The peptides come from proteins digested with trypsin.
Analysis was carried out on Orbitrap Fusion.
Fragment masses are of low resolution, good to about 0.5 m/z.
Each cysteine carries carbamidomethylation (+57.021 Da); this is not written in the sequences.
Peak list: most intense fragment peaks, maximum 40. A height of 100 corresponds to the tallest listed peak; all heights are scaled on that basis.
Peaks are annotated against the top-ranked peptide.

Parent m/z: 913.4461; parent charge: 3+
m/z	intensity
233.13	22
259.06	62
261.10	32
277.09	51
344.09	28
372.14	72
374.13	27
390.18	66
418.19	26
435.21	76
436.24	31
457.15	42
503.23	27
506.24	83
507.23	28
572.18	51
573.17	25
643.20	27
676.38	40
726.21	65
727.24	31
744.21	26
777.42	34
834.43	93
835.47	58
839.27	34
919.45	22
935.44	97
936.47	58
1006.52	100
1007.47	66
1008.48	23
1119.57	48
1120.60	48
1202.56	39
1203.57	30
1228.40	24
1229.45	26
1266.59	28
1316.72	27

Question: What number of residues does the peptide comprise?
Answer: Residue count: 25.

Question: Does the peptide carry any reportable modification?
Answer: Yes, list oxidation on M2 and oxidation on M14.

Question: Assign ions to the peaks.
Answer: {"435.21": "y3", "506.24": "y4", "676.38": "y6", "777.42": "y7", "834.43": "y8", "935.44": "y9", "1006.52": "y10", "1119.57": "y11", "1266.59": "y12", "277.09": "b2", "390.18": "b3", "503.23": "b4", "259.06": "b2-H2O", "372.14": "b3-H2O", "1228.40": "b11-H2O", "1229.45": "b11-NH3", "418.19": "y3-NH3 or y8²⁺", "436.24": "y3 iso1", "507.23": "y4 iso1", "835.47": "y8 iso1", "936.47": "y9 iso1", "1007.47": "y10 iso1"}

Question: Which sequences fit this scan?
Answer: EM[+15.9949]LLPDDEDATIIM[+15.9949]IATGTGIAPYR
How sure: 99%
Could also be: n/a

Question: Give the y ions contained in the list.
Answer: y3, y4, y6, y7, y8, y9, y10, y11 and y12.